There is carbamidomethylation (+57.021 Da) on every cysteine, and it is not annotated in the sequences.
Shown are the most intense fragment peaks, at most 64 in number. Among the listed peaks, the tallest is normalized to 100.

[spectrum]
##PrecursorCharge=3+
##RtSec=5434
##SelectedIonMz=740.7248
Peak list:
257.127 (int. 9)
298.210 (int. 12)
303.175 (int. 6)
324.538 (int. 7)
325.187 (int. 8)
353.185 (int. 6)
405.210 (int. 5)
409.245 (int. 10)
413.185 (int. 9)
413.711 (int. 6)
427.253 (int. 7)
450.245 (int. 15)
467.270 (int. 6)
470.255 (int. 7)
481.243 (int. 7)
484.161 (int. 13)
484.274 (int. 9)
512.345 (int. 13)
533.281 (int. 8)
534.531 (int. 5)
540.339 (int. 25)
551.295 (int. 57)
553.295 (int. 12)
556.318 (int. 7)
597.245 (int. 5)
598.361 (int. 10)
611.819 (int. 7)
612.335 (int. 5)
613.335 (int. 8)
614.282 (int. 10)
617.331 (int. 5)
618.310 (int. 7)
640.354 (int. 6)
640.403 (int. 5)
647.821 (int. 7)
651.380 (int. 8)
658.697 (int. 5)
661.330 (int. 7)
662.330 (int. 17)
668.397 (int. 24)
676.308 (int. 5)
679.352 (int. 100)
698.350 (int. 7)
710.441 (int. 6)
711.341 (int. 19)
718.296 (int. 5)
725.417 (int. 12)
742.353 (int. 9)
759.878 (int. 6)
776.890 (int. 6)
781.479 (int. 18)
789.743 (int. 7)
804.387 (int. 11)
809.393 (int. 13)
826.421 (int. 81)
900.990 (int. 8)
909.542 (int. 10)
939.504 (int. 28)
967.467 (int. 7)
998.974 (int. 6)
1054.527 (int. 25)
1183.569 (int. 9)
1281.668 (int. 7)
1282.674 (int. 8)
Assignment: ALLELQLQQEDLFQTFQR (confident)
Modified residues: none
Calculated monoisotopic mass: 2219.1586 Da
Explained intensity: 68%
Bond coverage: 14 of 17
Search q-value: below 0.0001
Order not shown by the fragments: A1-L3, Q17-R18
Ion assignments:
* 303.175 = y2
* 450.245 = y3
* 551.295 = y4
* 679.352 = y5
* 826.421 = y6
* 413.711 = y6(2+)
* 939.504 = y7
* 470.255 = y7(2+)
* 1054.527 = y8
* 1183.569 = y9
* 776.890 = y12(2+)
* 298.210 = b3
* 427.253 = b4
* 540.339 = b5
* 668.397 = b6
* 781.479 = b7
* 909.542 = b8
* 1281.668 = b11
* 533.281 = y4-H2O
* 662.330 = y5-NH3
* 809.393 = y6-NH3
* 711.341 = y11-H2O(2+)
* 409.245 = b4-H2O
* 512.345 = a5
* 640.403 = a6
* 257.127 = internal QQ
* 484.274 = internal LELQ
* 1282.674 = b11 isotope

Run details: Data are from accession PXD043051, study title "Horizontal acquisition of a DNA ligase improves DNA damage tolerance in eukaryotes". The analysed material came from Adineta vaga. The sample: material: whole animal soluble protein extract. Digestion enzyme: trypsin. Data were collected on timsTOF Pro.